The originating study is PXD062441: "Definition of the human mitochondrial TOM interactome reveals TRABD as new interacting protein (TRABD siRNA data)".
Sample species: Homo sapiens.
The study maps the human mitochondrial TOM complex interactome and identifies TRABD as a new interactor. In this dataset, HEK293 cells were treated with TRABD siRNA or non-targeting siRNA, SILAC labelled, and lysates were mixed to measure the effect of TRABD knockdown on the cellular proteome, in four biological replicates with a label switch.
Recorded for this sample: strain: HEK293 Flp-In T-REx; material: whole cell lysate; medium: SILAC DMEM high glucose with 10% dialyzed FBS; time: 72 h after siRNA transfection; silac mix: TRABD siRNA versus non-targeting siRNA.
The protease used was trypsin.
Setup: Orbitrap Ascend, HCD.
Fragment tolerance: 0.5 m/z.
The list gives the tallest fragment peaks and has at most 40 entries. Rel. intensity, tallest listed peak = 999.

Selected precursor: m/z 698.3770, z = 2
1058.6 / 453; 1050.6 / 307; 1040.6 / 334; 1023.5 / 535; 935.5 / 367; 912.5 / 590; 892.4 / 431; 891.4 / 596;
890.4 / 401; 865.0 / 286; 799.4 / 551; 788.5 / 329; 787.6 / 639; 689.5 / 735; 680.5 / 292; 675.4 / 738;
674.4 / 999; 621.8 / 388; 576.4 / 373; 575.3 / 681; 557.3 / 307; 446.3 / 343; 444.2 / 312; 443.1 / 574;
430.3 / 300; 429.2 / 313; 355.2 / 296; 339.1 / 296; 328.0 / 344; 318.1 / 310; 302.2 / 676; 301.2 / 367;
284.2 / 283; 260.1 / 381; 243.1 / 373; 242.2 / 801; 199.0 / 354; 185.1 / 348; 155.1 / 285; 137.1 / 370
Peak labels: {"155.1": "y1", "242.2": "y2", "799.4": "y7", "912.5": "y8", "1040.6": "y9", "137.1": "y1-H2O", "339.1": "b3-NH3", "328.0": "a3", "689.5": "parent-H2O^2+"}
Possible peptides:
  QNLQLC[+57.0215]VQVASK[+8.0142]: 50%
  QNLQIC[+57.0215]VQVASK[+8.0142]: 50%
Precursor neutral mass: 1394.739 Da